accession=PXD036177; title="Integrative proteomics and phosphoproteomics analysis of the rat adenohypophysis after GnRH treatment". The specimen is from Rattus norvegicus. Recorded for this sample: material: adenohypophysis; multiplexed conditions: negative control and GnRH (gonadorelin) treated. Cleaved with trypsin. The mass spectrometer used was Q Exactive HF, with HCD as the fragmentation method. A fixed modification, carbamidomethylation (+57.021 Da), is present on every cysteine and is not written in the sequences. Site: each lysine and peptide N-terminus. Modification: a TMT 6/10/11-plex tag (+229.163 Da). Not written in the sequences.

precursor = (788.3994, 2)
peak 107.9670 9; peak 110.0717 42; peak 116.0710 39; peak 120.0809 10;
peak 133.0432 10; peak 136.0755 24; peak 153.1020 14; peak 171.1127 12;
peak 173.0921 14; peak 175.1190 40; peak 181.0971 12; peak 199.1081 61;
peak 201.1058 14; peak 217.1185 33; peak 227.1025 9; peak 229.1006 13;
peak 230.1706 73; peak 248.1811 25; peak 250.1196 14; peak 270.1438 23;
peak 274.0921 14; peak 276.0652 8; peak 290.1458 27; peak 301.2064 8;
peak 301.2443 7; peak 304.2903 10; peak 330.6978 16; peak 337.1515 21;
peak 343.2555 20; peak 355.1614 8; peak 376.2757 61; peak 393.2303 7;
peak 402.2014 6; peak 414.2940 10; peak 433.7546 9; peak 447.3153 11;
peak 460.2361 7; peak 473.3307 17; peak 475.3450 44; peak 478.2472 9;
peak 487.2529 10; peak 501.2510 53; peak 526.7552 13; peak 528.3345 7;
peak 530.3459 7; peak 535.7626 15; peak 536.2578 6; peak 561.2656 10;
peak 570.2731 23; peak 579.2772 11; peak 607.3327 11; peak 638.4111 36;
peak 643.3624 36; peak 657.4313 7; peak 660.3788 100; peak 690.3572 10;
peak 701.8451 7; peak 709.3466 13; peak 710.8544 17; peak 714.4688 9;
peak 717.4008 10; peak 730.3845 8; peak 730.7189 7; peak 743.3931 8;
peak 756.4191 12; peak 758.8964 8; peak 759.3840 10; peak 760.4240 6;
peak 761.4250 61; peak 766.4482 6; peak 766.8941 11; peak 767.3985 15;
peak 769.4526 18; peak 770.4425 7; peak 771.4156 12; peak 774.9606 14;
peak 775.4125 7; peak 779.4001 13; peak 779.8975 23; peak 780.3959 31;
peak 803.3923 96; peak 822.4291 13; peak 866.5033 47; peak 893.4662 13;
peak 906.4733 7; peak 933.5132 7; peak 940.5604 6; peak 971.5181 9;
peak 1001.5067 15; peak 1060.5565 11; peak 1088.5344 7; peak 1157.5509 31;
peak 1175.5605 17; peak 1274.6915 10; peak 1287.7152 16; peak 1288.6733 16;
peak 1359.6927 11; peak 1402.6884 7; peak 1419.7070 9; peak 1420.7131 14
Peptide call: AINDCPTSSLATP (very high)
Chemical formula: C63[13C]4H111N16[15N]O24S | Calculated monoisotopic mass: 1574.7813 Da | Error: +1.9 ppm | Cleavages seen: 10 of 12 | Measured neutral mass: 1574.784 Da | Cleavage: one end was not made by the enzyme
Annotated peaks:
116.0710,y1
217.1185,y2
301.2064,b1
414.2940,b2
528.3345,b3
643.3624,b4
803.3923,b5
1001.5067,b7
1088.5344,b8
1175.5605,b9
1359.6927,b11
199.1081,y2-H2O
270.1438,y3-H2O
1157.5509,b9-H2O
779.4001,p-H2O^2
779.8975,p-NH3^2
133.0432,immonium C(cam)
230.1706,intact tag
780.3959,p-NH3^2 isotope